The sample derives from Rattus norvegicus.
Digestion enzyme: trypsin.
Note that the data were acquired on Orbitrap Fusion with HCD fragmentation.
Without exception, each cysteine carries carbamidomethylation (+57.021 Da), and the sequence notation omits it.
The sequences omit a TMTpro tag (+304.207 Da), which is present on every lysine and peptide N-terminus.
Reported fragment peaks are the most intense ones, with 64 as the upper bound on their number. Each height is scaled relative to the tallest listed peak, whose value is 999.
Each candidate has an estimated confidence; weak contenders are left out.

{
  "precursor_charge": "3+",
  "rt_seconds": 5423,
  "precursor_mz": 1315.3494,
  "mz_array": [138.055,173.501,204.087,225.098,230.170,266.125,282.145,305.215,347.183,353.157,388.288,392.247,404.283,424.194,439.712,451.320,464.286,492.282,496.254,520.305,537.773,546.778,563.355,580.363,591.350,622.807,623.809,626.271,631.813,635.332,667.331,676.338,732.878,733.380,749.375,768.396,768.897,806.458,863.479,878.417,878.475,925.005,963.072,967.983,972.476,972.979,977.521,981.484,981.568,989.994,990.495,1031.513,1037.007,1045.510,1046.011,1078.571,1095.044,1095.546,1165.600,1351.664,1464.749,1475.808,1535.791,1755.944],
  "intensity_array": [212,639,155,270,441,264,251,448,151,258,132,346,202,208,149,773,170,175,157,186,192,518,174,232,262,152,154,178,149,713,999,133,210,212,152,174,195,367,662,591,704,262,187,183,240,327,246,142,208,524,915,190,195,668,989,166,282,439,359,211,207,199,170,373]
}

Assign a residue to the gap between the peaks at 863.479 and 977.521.
A residue mass of 114.043, that of asparagine (N), matches the observed gap of 114.042.

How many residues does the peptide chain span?
Its length is 33 residues.

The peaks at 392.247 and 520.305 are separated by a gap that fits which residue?
Difference 128.058, in line with glutamine (Q) (residue mass 128.059).

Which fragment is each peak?
451.320 is y1 +K, 580.363 is y2 +E, 806.458 is y4 +PE, 863.479 is y5 +G, 977.521 is y6 +N, 1078.571 is y7 +T, 1165.600 is y8 +S, 1755.944 is y14, 878.475 is y14++, 392.247 is b1 +S, 520.305 is b2 +Q, 635.332 is b3 +D, 749.375 is b5 +GG, 878.417 is b6 +E, 1351.664 is b11, 1464.749 is b12 +L, 1535.791 is b13 +A, 981.484 is b17++, 1045.510 is b18++ +Q, 1095.044 is b19++ +V, 972.476 is b17-H2O++, 225.098 is internal-SH, 266.125 is internal-HQ, 282.145 is internal-PPS, 353.157 is internal-SHQ, 424.194 is internal-ASHQ, 492.282 is internal-PPSPL, 591.350 is internal-PPSPLV, 305.215 is tag ion, 972.979 is b17-H2O++ 13C, 1046.011 is b18++ 13C, 1095.546 is b19++ 13C

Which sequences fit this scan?
SQDGGELTSTALAMASHQVPPSPLVSTNGPEEK - very high, 99%

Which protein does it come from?
Homer protein homolog 3 (Homer3, Q9Z2X5), residues 120 to 152.